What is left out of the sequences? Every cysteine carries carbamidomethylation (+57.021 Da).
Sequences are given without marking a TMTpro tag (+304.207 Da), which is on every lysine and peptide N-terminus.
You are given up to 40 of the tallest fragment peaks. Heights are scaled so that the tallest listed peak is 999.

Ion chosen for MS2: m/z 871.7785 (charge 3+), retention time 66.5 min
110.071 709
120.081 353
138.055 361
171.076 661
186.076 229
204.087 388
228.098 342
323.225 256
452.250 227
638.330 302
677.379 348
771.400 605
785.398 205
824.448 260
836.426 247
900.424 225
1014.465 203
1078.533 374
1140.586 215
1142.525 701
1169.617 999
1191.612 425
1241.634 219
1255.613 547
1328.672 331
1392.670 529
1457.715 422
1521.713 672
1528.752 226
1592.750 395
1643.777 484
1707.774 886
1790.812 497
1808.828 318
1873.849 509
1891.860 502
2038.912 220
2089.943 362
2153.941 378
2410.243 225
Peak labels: none
Candidate: no confident match
Measured neutral mass: 2612.314 Da

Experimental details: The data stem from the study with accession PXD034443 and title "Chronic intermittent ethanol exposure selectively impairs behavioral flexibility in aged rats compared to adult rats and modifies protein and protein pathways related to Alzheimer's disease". The sample was prepared from Rattus norvegicus. Sample details: material: hippocampus; time: aged (70 weeks old at start); tmt mix: ethanol gavage and water gavage rats; fraction: 18. Digested with trypsin. Acquired on Q Exactive HF.